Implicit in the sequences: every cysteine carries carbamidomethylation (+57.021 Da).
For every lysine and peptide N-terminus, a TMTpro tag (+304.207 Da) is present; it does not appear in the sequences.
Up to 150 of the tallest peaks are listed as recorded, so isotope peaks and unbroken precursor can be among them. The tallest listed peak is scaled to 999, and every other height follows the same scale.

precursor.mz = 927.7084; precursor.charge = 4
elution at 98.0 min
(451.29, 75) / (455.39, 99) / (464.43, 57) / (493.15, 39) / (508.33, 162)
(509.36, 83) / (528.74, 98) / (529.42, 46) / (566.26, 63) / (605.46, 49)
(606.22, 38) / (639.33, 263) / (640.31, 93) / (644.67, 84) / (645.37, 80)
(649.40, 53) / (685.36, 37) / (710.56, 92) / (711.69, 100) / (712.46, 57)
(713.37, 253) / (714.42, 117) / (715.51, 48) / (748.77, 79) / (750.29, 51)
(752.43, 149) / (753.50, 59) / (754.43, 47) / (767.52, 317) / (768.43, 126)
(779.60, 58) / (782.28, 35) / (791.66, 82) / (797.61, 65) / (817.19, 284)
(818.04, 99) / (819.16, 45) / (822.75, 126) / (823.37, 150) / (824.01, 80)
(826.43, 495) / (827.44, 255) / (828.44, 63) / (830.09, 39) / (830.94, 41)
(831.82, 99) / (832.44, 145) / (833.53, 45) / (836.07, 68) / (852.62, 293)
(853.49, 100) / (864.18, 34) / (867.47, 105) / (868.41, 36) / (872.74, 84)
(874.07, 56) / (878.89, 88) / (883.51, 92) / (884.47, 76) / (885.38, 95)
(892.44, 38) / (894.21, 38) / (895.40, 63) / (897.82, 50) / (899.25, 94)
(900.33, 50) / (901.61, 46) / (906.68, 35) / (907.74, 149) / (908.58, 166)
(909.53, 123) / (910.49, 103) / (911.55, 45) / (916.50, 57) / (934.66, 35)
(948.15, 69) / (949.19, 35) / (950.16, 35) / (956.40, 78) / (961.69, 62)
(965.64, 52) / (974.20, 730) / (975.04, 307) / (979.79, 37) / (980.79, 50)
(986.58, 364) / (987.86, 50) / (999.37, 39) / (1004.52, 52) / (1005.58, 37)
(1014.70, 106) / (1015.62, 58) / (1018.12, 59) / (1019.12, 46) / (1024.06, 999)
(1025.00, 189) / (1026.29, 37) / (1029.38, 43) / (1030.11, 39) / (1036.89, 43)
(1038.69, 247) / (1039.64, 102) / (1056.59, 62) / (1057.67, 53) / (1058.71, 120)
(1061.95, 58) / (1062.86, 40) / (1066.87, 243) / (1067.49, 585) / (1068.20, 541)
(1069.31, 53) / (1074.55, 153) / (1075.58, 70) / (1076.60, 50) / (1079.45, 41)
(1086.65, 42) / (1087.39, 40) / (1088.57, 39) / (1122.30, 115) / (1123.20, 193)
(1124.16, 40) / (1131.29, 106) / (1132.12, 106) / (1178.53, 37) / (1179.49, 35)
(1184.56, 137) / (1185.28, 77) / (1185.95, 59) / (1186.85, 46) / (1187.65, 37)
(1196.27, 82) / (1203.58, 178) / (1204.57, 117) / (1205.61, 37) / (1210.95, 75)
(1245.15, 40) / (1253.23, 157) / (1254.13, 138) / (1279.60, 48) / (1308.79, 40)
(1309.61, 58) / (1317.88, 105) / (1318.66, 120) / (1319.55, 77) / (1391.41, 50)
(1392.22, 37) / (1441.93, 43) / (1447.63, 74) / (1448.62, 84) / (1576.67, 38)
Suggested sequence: GFGFITFEDEQSVDQAVNMHFHDIMGK
Reliability: high, 99%
Formula: C154[13C]14H249N37[15N]4O49S2
Calculated monoisotopic mass: 3706.8045 Da
Mass error: -0.0 ppm
Explained intensity: 35%
Backbone bonds with an ion: 19 of 26
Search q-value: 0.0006
Taxon: Homo sapiens
Precursor neutral mass: 3706.804 Da
Residues the ladder does not order: G1-G3, T6-F7, Q11-V13, M19-F21
Fragment ions:
* 974.20 = y14 2+
* 826.43 = b5
* 986.58 = b23 3+ or y6-H2O
* 767.52 = y10 2+
* 852.62 = y12 2+
* 639.33 = y3
* 827.44 = b5 isotope
* 713.37 = b4
* 1038.69 = b16 2+
* 1203.58 = b8
* 508.33 = y2
* 1253.23 = y19 2+
* 1074.55 = b7
* 752.43 = y4
* 1318.66 = b9
* 1204.57 = b8 isotope
* 714.42 = b4 isotope
* 1131.29 = y17 2+
* 1317.88 = y20 2+
* 867.47 = y5
* 640.31 = y3 isotope
* 710.56 = y9 2+
* 1448.62 = b10 isotope
* 1319.55 = b9 isotope
* 451.29 = y1
* 1447.63 = b10
* 1075.58 = b7 isotope
* 566.26 = b3
* 1056.59 = b7-H2O
* 753.50 = y4 isotope
* 916.50 = y13 2+
* 1057.67 = b7-H2O isotope
* 1004.52 = y6
* 1005.58 = y6 isotope
* 868.41 = y5 isotope

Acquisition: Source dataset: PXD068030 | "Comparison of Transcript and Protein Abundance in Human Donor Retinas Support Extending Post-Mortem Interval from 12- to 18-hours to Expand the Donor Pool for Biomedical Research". Species: Homo sapiens. Conditions of this sample: material: retina (macular punch inferior to fovea); mixed in multiplex: post-mortem interval 12 h and 18 h, 7 donors; fraction: high pH fraction 31% acetonitrile. The enzyme used for digestion was trypsin. Instrument: Orbitrap Eclipse; fragmentation: CID. Low-resolution MS/MS; allow 0.5 m/z on fragment masses.